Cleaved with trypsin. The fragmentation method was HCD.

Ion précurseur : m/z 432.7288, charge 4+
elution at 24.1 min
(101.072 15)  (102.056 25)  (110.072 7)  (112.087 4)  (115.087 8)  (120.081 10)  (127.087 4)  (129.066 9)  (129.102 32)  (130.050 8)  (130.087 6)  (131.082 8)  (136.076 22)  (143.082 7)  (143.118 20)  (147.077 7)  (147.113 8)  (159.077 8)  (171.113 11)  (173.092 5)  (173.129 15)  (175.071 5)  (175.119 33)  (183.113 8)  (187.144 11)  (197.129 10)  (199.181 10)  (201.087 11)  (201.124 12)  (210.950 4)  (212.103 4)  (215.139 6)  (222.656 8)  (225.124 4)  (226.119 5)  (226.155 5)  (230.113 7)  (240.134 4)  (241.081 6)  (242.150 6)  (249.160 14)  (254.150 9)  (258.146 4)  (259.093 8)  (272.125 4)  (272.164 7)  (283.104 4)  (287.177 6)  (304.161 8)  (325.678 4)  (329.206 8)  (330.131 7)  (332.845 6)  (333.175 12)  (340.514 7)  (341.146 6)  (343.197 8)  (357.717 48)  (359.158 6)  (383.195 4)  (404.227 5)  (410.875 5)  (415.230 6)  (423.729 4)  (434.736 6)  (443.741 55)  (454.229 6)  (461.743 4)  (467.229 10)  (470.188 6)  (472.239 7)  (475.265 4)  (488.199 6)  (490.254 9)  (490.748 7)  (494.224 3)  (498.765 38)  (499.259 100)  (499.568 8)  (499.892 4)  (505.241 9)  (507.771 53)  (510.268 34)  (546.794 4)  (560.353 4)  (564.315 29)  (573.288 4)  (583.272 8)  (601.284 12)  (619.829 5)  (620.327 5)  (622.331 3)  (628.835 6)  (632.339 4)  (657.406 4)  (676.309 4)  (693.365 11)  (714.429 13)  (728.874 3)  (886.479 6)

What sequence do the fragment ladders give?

The neutral mass is 1726.886 Da for the 4+ precursor at m/z 432.7288.

In the y series, reading runs from the C-terminus and begins at water plus a proton (19.018):
y1 175.119: +156.101 = R
y2 304.161: +129.042 = E
y4 560.353: +256.192 = a mass that would fit K + K
y5 657.406: +97.053 = P
y6 714.429: +57.023 = G
y8 886.479: +172.050 = tentatively D + G, order unknown
MH+ minus the last y ion: 841.41 = a gap (residues unknown)

b series read N-terminus first; origin at a proton (1.007):
b2 201.124: +200.117 = tentatively L/I + S, or T + V, order unknown
b3 272.164: +71.040 = A
b4 343.197: +71.033 = A
b5 472.239: +129.042 = E
b6 601.284: +129.045 = E

Across the two ladders, b 601.284 to the complement of y 886.479: 241.14 = tentatively L/I + Q, order unknown

Partial sequence: <gap 200.117>AAEE<gap 241.14><gap 172.050>GP<gap 256.192>ER.

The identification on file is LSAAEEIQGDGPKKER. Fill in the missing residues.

Gap 200.117 -> LS (200.116)
Gap 241.14 -> IQ (241.143)
Gap 172.050 -> GD (172.048)
Gap 256.192 -> KK (256.190)
Whole peptide: calculated 1726.885 Da, measured 1726.886.

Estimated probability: 99%
Assigned peaks:
175.119 → y(1)
304.161 → y(2)
560.353 → y(4)
657.406 → y(5)
329.206 → y(5)^2
714.429 → y(6)
357.717 → y(6)^2
415.230 → y(7)^2
886.479 → y(8)
443.741 → y(8)^2
507.771 → y(9)^2
564.315 → y(10)^2
628.835 → y(11)^2
728.874 → y(13)^2
201.124 → b(2)
272.164 → b(3)
343.197 → b(4)
472.239 → b(5)
601.284 → b(6)
434.736 → y(8)-H2O^2
498.765 → y(9)-H2O^2
499.259 → y(9)-NH3^2
619.829 → y(11)-H2O^2
620.327 → y(11)-NH3^2
183.113 → b(2)-H2O
254.150 → b(3)-H2O
454.229 → b(5)-H2O
583.272 → b(6)-H2O
173.129 → a(2)
573.288 → a(6)
115.087 → int. AA-CO
131.082 → int. SA-CO
143.082 → int. AA
159.077 → int. SA
173.092 → int. AE-CO
201.087 → int. AE
212.103 → int. SAA-H2O
226.155 → int. PK
230.113 → int. SAA
240.134 → int. KE-H2O
241.081 → int. EE-H2O
242.150 → int. IQ
258.146 → int. KE
259.093 → int. EE
272.125 → int. AAE
330.131 → int. AEE
359.158 → int. SAAE
101.072 → Imm-Q
102.056 → Imm-E
112.087 → Imm-R-NH3